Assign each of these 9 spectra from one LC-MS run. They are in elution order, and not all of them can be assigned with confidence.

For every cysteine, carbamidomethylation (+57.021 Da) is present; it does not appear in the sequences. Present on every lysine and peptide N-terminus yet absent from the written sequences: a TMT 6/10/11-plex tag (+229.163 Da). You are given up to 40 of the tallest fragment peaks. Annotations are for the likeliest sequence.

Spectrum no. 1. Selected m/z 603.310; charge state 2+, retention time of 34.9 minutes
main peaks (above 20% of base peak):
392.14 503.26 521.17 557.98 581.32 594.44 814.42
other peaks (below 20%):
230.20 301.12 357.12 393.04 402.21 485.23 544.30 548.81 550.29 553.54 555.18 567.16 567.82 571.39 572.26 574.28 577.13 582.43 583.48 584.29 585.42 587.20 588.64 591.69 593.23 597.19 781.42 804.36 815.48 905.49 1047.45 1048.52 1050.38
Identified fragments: y3 = 392.14, y7 = 804.36, y8 = 905.49, b1 = 301.12, b2 = 402.21, b3 = 503.26, b6 = 814.42, y5-NH3 = 587.20, b3-H2O = 485.23, b4-H2O = 584.29, a4 = 574.28, parent-H2O++ = 594.44, y3 iso1 = 393.04, b6 iso1 = 815.48
Sequence: ATTVPDGCR [0.65] or anything else [0.35]
Measured neutral mass: 1204.605 Da

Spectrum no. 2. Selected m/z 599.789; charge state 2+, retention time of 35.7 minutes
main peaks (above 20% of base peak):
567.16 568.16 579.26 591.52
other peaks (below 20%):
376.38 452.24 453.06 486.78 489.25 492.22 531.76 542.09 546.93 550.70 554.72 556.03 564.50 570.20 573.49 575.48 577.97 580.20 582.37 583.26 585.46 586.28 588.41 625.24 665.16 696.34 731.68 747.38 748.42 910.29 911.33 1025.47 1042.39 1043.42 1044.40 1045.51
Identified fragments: y3 = 452.24, b2 = 489.25, b4 = 747.38, b5 = 910.29
Sequence: MQEEYNR [0.90]
Source protein: Myeloid cell nuclear differentiation antigen (MNDA, P41218)
Species: Homo sapiens
Measured neutral mass: 1197.563 Da

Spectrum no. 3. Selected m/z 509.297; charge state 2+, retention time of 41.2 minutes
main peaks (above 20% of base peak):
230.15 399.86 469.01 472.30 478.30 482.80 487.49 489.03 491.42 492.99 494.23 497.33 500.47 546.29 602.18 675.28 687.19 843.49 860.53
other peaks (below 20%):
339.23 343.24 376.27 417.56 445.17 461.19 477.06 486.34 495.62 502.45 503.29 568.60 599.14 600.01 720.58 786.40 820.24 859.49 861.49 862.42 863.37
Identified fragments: y5 = 489.03, y6 = 546.29, y7 = 675.28, b1 = 343.24, b2 = 472.30, b6 = 786.40, b7 = 843.49, parent-H2O++ = 500.47
Sequence: IEGASVGR [0.99]
Source protein: Uridine diphosphate glucose pyrophosphatase NUDT14 (NUDT14, O95848)
Species: Homo sapiens
Measured neutral mass: 1016.579 Da

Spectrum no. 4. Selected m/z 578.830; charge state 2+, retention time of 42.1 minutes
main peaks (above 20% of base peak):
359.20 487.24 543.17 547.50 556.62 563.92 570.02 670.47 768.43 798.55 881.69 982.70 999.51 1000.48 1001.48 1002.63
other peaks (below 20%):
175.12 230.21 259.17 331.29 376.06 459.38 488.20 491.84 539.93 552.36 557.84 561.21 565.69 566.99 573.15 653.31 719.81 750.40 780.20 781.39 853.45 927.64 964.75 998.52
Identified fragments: y1 = 175.12, y6 = 670.47, y7 = 798.55, b1 = 359.20, b2 = 487.24, b5 = 768.43, b6 = 881.69, b7 = 982.70, y2-NH3 = 259.17, y7-NH3 = 781.39, b5-H2O = 750.40, a1 = 331.29, a2 = 459.38, a3 = 556.62, a6 = 853.45, parent-H2O++ = 570.02, b2 iso1 = 488.20
Sequence: EQPPSLTR [0.99]
Source protein: Coagulation factor XII (F12, P00748)
Species: Homo sapiens
Measured neutral mass: 1155.645 Da

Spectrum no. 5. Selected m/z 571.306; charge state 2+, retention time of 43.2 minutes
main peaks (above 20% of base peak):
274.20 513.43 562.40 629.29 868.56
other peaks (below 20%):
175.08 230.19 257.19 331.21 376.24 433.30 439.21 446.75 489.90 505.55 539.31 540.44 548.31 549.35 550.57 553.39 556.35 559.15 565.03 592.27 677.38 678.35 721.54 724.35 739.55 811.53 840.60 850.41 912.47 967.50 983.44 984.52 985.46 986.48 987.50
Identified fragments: y1 = 175.08, y2 = 274.20, y6 = 724.35, y7 = 811.53, b1 = 331.21, b3 = 505.55, b4 = 592.27, b5 = 739.55, b6 = 868.56, b7 = 967.50, y2-NH3 = 257.19, b5-H2O = 721.54, b6-H2O = 850.41, a6 = 840.60, parent-H2O++ = 562.40
Sequence: TSSSFEVR [0.99]
Source protein: Sex hormone-binding globulin (SHBG, P04278)
Species: Homo sapiens
Measured neutral mass: 1140.597 Da

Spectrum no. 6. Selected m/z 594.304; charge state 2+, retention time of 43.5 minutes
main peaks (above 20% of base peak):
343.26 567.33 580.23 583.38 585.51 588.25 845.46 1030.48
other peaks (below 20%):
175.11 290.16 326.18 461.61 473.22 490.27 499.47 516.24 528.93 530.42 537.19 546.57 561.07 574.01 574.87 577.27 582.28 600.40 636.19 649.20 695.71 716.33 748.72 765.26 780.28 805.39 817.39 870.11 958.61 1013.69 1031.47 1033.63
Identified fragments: y1 = 175.11, y3 = 343.26, y5 = 600.40, b2 = 473.22, b3 = 588.25, b4 = 716.33, b5 = 845.46, b7 = 1013.69, y3-NH3 = 326.18, y5-H2O = 582.28, y5-NH3 = 583.38, parent-H2O++ = 585.51
Sequence: GWDQEPAR [0.99]
Source protein: Lipolysis-stimulated lipoprotein receptor (LSR, Q86X29)
Species: Homo sapiens
Measured neutral mass: 1186.593 Da

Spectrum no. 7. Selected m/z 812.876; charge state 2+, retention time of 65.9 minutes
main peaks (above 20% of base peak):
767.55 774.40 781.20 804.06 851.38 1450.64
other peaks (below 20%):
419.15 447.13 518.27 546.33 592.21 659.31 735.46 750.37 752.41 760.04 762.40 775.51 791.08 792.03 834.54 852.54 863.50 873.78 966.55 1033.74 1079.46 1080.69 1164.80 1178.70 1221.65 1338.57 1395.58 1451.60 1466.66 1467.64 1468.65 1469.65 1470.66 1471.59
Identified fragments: y6 = 592.21, y7 = 752.41, y8 = 851.38, y9 = 966.55, y10 = 1079.46, y11 = 1178.70, y12 = 1338.57, b2 = 447.13, b3 = 546.33, b4 = 659.31, b5 = 774.40, b7 = 1033.74, b8 = 1164.80, b9 = 1221.65, b12 = 1450.64, y7-NH3 = 735.46, y8-NH3 = 834.54, a2 = 419.15, a3 = 518.27, parent-H2O++ = 804.06, b5 iso1 = 775.51, y8 iso1 = 852.54, b12 iso1 = 1451.60
Sequence: GCVLDVCMGGGDR [0.99]
Source protein: IgGFc-binding protein (FCGBP, Q9Y6R7)
Species: Homo sapiens
Measured neutral mass: 1623.737 Da

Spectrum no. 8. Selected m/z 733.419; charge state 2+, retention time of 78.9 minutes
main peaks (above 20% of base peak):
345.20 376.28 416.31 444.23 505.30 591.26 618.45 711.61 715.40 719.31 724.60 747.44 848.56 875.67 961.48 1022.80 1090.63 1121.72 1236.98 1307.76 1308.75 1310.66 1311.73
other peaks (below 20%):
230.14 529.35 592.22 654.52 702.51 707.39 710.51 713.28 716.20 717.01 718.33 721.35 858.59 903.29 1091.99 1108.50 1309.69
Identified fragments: y1 = 376.28, y2 = 505.30, y3 = 618.45, y4 = 747.44, y5 = 875.67, y6 = 1022.80, y7 = 1121.72, b1 = 345.20, b2 = 444.23, b3 = 591.26, b4 = 719.31, b5 = 848.56, b6 = 961.48, b7 = 1090.63, y5-NH3 = 858.59, b4-NH3 = 702.51, a2 = 416.31, parent-H2O++ = 724.60, b3 iso1 = 592.22
Sequence: DVFQELEK [0.99]
Source protein: Kynureninase (KYNU, Q16719)
Species: Homo sapiens
Measured neutral mass: 1464.823 Da

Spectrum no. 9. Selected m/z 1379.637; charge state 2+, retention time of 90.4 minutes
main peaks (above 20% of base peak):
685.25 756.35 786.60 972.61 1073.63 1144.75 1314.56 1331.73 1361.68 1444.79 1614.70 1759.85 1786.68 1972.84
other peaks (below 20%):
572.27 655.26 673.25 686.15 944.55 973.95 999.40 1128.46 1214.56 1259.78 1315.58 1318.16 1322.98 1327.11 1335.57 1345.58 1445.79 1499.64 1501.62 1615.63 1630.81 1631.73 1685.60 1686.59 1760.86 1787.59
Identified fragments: y6 = 685.25, y7 = 756.35, y10 = 999.40, y11 = 1128.46, y13 = 1314.56, y15 = 1499.64, y16 = 1614.70, y17 = 1685.60, y18 = 1786.68, y19 = 1972.84, b3 = 572.27, b4 = 673.25, b5 = 786.60, b6 = 972.61, b7 = 1073.63, b8 = 1144.75, b9 = 1259.78, b11 = 1444.79, b12 = 1501.62, b13 = 1630.81, b14 = 1759.85, b4-H2O = 655.26, a6 = 944.55, a10 = 1345.58, y6 iso1 = 686.15, y13 iso1 = 1315.58, b11 iso1 = 1445.79, y16 iso1 = 1615.63, b13 iso1 = 1631.73, y17 iso1 = 1686.59, b14 iso1 = 1760.86, y18 iso1 = 1787.59
Sequence: DNLTLWTADNAGEEGGEAPQEPQS [0.99]
Source protein: 14-3-3 protein sigma (SFN, P31947)
Species: Homo sapiens
Measured neutral mass: 2757.259 Da

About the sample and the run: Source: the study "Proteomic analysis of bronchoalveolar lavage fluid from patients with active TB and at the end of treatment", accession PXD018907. Material from Homo sapiens was analysed. BALF supernatant filtered, concentrated, albumin/IgG depleted, acetone precipitated, FASP trypsin digestion, TMT 10-plex labelling, pooled, C18 StageTip high-pH fractionation (10 fractions); nanoLC C18, Orbitrap Fusion Lumos, positive DDA SPS-MS3. Sample details: material: bronchoalveolar lavage fluid supernatant; mixed groups: active TB pretreatment and end of treatment in one TMT set; extract: albumin and IgG depleted, C18 StageTip fractionated peptides; fraction: fraction 2. The peptides come from proteins digested with trypsin. Data were collected with CID fragmentation on Orbitrap Fusion Lumos. The fragment scans are low resolution (about ±0.5 m/z).